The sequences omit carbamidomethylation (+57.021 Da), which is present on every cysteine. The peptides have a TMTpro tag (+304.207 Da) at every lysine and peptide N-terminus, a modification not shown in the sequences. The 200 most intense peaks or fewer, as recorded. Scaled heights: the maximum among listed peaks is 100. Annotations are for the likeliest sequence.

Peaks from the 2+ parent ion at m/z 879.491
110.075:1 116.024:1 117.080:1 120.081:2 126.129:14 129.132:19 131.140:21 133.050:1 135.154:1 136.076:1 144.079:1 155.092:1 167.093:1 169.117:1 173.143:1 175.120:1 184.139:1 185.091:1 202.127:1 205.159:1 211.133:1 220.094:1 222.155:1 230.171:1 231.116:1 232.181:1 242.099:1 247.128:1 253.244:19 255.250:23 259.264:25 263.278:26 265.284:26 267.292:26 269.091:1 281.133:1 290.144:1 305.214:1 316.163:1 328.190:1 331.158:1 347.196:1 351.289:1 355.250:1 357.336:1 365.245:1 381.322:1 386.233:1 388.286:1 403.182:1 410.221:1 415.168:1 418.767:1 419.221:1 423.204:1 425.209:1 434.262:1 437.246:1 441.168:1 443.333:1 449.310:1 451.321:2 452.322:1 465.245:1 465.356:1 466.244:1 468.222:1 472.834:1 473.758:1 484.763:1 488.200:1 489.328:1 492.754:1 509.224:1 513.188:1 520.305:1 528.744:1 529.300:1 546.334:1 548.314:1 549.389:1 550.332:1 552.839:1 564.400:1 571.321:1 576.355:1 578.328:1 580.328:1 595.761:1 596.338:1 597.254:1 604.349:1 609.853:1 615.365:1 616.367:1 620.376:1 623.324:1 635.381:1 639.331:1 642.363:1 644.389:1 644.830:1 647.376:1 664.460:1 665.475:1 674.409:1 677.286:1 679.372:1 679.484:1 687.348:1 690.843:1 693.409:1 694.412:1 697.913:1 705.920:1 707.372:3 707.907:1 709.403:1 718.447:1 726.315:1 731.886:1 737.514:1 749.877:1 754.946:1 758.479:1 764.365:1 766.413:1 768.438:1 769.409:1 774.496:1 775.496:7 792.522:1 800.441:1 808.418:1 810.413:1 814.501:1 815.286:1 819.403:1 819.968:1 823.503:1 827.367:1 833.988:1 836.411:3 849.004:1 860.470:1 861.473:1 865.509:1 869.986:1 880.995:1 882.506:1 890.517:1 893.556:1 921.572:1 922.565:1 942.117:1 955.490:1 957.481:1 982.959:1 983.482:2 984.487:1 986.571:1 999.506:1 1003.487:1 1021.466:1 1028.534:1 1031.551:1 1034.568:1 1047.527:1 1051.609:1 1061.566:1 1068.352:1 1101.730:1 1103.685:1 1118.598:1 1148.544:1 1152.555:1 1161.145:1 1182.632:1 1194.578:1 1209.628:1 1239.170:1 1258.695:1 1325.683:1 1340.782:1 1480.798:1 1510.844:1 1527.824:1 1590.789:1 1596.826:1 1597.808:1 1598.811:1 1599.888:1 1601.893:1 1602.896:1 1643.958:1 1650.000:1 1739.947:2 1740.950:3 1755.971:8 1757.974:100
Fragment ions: [(451.321, "y1 +K"), (564.400, "y2 +L"), (775.496, "y4 +PN"), (922.565, "y5 +F"), (1051.609, "y6 +E"), (647.376, "y8^2 +LE"), (465.245, "b1 +C"), (578.328, "b2 +L"), (707.372, "b3 +E"), (836.411, "b4 +E"), (983.482, "b5 +F"), (1194.578, "b7 +PN"), (758.479, "y4-NH3"), (1034.568, "y6-NH3"), (437.246, "a1"), (550.332, "a2"), (679.372, "a3"), (808.418, "a4"), (955.490, "a5"), (1757.974, "precursor"), (120.081, "F immonium"), (305.214, "whole tag"), (126.129, "tag reporter"), (129.132, "tag reporter"), (131.140, "tag reporter"), (135.154, "tag reporter"), (452.322, "y1 13C"), (466.244, "b1 13C"), (984.487, "b5 13C")]
Top hit: CLEEFPNLK (very likely)
Explained intensity: 47% | Bonds covered: 7 of 8 | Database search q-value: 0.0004

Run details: Source species: Cricetulus griseus. Sample details: run type: fraction series; strain: CHO-K1 GS; material: cells; extract: tryptic peptides, high pH reversed-phase fraction; fraction: fraction 3. The protein sample was treated with trypsin for digestion. These spectra were measured on timsTOF Pro.